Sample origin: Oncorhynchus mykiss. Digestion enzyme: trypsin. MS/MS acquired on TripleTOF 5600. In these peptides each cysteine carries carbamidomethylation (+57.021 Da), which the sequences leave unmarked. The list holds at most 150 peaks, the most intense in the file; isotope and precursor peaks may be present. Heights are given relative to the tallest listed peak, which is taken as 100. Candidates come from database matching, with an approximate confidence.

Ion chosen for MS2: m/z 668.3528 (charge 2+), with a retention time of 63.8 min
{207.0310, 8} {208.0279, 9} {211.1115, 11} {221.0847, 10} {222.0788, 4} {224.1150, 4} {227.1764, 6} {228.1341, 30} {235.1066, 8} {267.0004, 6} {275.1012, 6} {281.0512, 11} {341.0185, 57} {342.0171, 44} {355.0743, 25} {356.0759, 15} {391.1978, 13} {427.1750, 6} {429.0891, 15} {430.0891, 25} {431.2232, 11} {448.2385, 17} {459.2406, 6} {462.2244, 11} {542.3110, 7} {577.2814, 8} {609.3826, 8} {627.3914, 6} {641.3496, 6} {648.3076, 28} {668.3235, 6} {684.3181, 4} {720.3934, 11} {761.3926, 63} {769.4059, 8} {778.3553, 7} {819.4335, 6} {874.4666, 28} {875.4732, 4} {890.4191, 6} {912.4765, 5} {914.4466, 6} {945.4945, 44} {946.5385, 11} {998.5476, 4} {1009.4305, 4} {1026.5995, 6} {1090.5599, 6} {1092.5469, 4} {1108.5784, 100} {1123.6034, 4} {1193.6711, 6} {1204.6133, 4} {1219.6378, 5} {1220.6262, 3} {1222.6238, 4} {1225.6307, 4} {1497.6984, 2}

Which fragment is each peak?
211.1115: b2-NH3
227.1764: int(II)
228.1341: b2
235.1066: int(YA)
391.1978: b3
577.2814: y4
648.3076: y5
761.3926: y6
874.4666: y7
875.4732: y7 M+1
1090.5599: y9-H2O
1108.5784: y9

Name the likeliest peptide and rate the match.
VQYAIIAESWR, near certain, 99%